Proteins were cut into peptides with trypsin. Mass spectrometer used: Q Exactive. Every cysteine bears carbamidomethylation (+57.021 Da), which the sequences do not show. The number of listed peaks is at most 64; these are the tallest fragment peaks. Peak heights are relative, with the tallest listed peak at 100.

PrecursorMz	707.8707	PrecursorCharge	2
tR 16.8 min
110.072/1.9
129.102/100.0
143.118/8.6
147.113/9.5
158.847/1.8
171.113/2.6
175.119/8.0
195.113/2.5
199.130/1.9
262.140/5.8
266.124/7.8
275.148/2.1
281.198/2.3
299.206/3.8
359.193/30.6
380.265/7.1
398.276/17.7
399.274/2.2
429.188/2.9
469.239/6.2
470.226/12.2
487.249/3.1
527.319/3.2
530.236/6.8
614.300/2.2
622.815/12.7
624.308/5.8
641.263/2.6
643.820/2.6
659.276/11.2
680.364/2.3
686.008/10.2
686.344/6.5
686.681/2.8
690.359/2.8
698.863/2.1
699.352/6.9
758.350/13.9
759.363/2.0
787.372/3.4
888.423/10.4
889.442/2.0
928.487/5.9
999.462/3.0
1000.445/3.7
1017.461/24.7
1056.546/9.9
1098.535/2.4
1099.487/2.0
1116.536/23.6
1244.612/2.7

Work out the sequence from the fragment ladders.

Precursor at m/z 707.8707 and 2+, hence neutral mass 1413.727 Da.

We read the y series from the C-terminus, starting from water plus a proton (19.018):
y1 147.113: +128.095 = K
y2 262.140: +115.027 = D
y3 359.193: +97.053 = P
y4 487.249: +128.056 = Q
y5 624.308: +137.059 = H
y6 787.372: +163.064 = Y
y7 888.423: +101.051 = T
y8 1017.461: +129.038 = E
y9 1116.536: +99.075 = V
y10 1244.612: +128.076 = K
From the last y ion up to MH+: 170.12 = possibly A + V, or G + L/I

b ions: N-terminus first, starting mass one proton (1.007):
b2 171.113: +170.106 = possibly A + V, or G + L/I
b3 299.206: +128.093 = K
b4 398.276: +99.070 = V
b5 527.319: +129.043 = E
b 928.487: +401.168 = an unresolved gap
b 1056.546: +128.059 = Q
Beyond the last b ion, up to the whole peptide (MH+, less water): 340.18 = an unresolved gap

Together the steps give {170.106}KVETYHQPDK, with each open stretch written as its mass.

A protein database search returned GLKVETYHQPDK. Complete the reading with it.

- GL: calculated 170.106, observed 170.106
Calculated mass 1413.725 Da; observed 1413.727 Da.

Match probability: 99%
Fragment matches:
129.102 y1-H2O
359.193 y3
1017.461 y8
1116.536 y9
398.276 b4
622.815 y10^2
470.226 y4-NH3
888.423 y7
1056.546 b9
147.113 y1
143.118 a2
266.124 internal-HQ
380.265 b4-H2O
699.352 prec-NH3^2
530.236 internal-TYHQ
469.239 y4-H2O
928.487 b8
624.308 y5
262.140 y2
299.206 b3
1000.445 y8-NH3
787.372 y6
527.319 b5
487.249 y4
999.462 y8-H2O
429.188 internal-YHQ
1244.612 y10
171.113 b2
281.198 b3-H2O
614.300 y10-NH3^2
698.863 prec-H2O^2
110.072 imm(H)